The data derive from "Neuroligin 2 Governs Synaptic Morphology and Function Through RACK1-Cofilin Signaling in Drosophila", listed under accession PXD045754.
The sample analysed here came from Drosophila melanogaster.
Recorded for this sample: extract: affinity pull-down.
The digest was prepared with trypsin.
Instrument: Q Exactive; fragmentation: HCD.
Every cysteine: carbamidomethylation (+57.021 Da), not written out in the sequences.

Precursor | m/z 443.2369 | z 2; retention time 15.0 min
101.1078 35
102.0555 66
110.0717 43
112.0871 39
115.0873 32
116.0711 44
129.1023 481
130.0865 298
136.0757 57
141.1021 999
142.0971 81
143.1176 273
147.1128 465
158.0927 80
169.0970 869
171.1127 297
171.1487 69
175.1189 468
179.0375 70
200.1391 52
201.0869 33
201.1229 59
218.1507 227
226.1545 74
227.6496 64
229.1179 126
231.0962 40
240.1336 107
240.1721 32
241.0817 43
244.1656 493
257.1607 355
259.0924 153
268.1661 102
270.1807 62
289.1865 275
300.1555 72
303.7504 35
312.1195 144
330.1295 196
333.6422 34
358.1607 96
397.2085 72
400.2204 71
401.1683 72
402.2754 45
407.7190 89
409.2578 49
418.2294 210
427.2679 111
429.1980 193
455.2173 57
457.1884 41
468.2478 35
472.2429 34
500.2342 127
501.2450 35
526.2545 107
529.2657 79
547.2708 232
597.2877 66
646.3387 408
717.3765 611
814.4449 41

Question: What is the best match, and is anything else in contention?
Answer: APAVEEAAK 0.99

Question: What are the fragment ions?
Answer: 141.1021 a2, 169.0970 b2, 717.3765 y7, 129.1023 y1-H2O, 147.1128 y1, 646.3387 y6, 130.0865 y1-NH3, 171.1127 int. AV, 289.1865 y3, 143.1176 int. AV-CO, 547.2708 y5, 218.1507 y2, 418.2294 y4, 330.1295 int. EEA, 429.1980 int. AVEE, 259.0924 int. EE, 312.1195 int. EEA-H2O, 229.1179 int. VE, 526.2545 int. PAVEE, 240.1336 b3, 268.1661 int. PAV, 358.1607 int. VEE, 407.7190 y8++, 529.2657 y5-H2O, 397.2085 int. PAVE, 401.1683 int. EEAA, 300.1555 int. AVE, 400.2204 y4-H2O, 597.2877 b6, 102.0555 imm E, 201.1229 y2-NH3, 200.1391 y2-H2O, 241.0817 int. EE-H2O, 231.0962 int. EE-CO, 468.2478 b5, 101.1078 imm K, 201.0869 int. EA